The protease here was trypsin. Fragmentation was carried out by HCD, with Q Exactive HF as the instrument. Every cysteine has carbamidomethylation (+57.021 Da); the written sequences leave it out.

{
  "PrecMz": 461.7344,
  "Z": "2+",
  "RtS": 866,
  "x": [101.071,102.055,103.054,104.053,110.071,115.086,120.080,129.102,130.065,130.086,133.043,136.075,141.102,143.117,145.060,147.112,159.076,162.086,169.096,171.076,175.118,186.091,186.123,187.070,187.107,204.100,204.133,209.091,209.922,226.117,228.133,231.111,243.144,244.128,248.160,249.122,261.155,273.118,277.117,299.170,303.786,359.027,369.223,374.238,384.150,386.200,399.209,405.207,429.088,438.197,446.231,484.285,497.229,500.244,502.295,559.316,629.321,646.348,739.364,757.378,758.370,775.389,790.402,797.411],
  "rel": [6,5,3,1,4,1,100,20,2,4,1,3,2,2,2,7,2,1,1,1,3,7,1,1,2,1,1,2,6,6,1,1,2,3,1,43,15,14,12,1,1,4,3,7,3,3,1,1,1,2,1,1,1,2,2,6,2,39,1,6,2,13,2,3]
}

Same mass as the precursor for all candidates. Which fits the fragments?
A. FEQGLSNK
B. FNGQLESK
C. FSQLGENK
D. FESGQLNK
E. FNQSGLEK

(D)

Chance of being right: 99%
Fragment ions: [(101.071, "Q immonium"), (102.055, "E immonium"), (120.080, "F immonium"), (129.102, "y1-H2O"), (130.086, "y1-NH3"), (145.060, "int(SG)"), (147.112, "y1"), (228.133, "int(LN)"), (243.144, "y2-H2O"), (244.128, "y2-NH3"), (249.122, "a2"), (261.155, "y2"), (273.118, "int(SGQ)"), (277.117, "b2"), (299.170, "int(GQL)"), (374.238, "y3"), (386.200, "int(SGQL)"), (484.285, "y4-H2O"), (502.295, "y4"), (559.316, "y5"), (629.321, "y6-NH3"), (646.348, "y6"), (757.378, "y7-H2O"), (758.370, "y7-NH3"), (775.389, "y7")]